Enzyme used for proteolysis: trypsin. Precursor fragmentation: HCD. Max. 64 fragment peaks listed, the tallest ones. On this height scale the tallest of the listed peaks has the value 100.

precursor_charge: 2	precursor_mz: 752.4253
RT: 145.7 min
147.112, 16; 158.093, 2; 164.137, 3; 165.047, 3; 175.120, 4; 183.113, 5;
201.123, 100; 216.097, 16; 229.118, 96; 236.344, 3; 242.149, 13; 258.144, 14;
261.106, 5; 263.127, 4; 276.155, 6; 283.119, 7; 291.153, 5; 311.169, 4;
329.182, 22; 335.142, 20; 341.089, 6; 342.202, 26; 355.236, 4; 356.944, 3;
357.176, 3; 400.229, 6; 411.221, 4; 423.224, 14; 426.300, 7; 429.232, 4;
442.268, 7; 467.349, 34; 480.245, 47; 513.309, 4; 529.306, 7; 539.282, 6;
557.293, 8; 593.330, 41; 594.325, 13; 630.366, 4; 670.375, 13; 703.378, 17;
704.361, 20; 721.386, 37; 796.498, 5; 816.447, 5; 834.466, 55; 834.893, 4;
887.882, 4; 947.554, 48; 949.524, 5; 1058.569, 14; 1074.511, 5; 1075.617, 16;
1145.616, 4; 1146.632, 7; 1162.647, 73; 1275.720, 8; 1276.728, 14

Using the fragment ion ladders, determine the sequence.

With a charge of 2+, the precursor at m/z 752.4253 amounts to 1502.836 Da as a neutral molecule.

With water plus a proton (19.018) as the starting point, the y ladder from the C-terminus reads:
y1 147.112: +128.094 = K
y2 276.155: +129.043 = E
y3 423.224: +147.069 = F
y4 480.245: +57.021 = G
y5 593.330: +113.085 = L/I
y6 721.386: +128.056 = Q
y7 834.466: +113.080 = L/I
y8 947.554: +113.088 = L/I
y9 1075.617: +128.063 = Q
y10 1162.647: +87.030 = S
y11 1275.720: +113.073 = L/I
Beyond the last y ion, up to the whole peptide (MH+): 228.12 = possibly D + L/I, or E + V

The b ions, taken from the N-terminus, build up from a proton (1.007):
b2 229.118: +228.111 = possibly D + L/I, or E + V, or M + P
b3 342.202: +113.084 = L/I
b4 429.232: +87.030 = S
b5 557.293: +128.061 = Q
b6 670.375: +113.082 = L/I

Result: (228.111 Da)LSQLLQLGFEK, incomplete where a mass is shown. L = Leu or Ile.

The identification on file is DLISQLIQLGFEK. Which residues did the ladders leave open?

DL weighs 228.111, for the gap of 228.111.
Calculated mass 1502.834 Da; observed 1502.836 Da.

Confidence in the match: almost certain
Fragment assignments:
m/z 147.112: y1
m/z 276.155: y2
m/z 423.224: y3
m/z 480.245: y4
m/z 593.330: y5
m/z 721.386: y6
m/z 834.466: y7
m/z 947.554: y8
m/z 1075.617: y9
m/z 1162.647: y10
m/z 1275.720: y11
m/z 229.118: b2
m/z 342.202: b3
m/z 429.232: b4
m/z 557.293: b5
m/z 670.375: b6
m/z 258.144: y2-H2O
m/z 703.378: y6-H2O
m/z 704.361: y6-NH3
m/z 529.306: y9-H2O++
m/z 1145.616: y10-NH3
m/z 411.221: b4-H2O
m/z 539.282: b5-H2O
m/z 201.123: a2
m/z 216.097: internal SQ
m/z 242.149: internal QL
m/z 311.169: internal ISQ-H2O
m/z 329.182: internal ISQ
m/z 355.236: internal QLI
m/z 442.268: internal LISQ